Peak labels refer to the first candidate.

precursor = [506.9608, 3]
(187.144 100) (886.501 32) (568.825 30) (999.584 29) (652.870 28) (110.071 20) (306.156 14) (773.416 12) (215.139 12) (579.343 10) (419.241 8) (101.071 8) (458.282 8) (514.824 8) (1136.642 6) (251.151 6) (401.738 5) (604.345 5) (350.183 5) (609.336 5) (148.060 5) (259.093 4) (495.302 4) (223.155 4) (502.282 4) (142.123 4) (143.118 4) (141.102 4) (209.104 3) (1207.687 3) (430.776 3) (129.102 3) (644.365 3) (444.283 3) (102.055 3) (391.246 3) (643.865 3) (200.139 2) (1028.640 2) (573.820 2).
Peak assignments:
ion	m/z
imm(E)	102.055
imm(H)	110.071
y1	148.060
a2	187.144
int. AH	209.104
b2	215.139
int. HL-CO	223.155
int. HL	251.151
y2-H2O	259.093
int. PAH	306.156
int. IPAH	419.241
b5-H2O	502.282
y9(2+)	568.825
y10(2+)	604.345
y11-H2O(2+)	643.865
y11-H2O(2+) isotope	644.365
y11(2+)	652.870
y6	773.416
y7	886.501
y8	999.584
y9	1136.642
y10	1207.687
Peptide candidates:
1. TIPAHLINRLLEE, confident
Modified residues: none | Formula: C68H115N19O20 | Matched intensity: 80% | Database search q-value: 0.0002 | Source protein: biotin--[biotin carboxyl-carrier protein] ligase (Amuc_0205, B2UMA0) | Organism: Akkermansia muciniphila | Observed mass: 1517.861 Da

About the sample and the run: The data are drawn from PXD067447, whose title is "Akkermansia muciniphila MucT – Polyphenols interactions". Organism of origin: Akkermansia muciniphila ATCC BAA-835. Peptides were produced with trypsin as the protease. MS/MS on Orbitrap Exploris 480, fragmentation by HCD.